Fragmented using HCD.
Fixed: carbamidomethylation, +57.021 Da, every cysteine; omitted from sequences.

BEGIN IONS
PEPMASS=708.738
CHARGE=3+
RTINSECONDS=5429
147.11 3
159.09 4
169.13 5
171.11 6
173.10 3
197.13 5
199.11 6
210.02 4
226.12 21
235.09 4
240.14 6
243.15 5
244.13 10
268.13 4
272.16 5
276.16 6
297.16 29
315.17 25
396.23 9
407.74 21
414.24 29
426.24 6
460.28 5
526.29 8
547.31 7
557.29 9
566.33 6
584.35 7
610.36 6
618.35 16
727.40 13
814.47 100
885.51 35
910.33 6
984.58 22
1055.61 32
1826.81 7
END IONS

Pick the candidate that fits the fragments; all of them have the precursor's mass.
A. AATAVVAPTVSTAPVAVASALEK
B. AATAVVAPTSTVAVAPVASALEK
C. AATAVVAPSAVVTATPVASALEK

Option: B; peptide: AATAVVAPTSTVAVAPVASALEK.

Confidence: 99%
Assigned peaks:
y1 147.11
y2 276.16
y4 460.28
y5 547.31
y6 618.35
y8 814.47
y8^2 407.74
y9 885.51
y10 984.58
y11 1055.61
b3 244.13
b4 315.17
b5 414.24
b7 584.35
b3-H2O 226.12
b4-H2O 297.16
b5-H2O 396.23
b7-H2O 566.33
int PV-CO 169.13
int AV 171.11
int PV 197.13
int PT 199.11
int TAV 272.16
int PVASA 426.24
int PTSTVA 557.29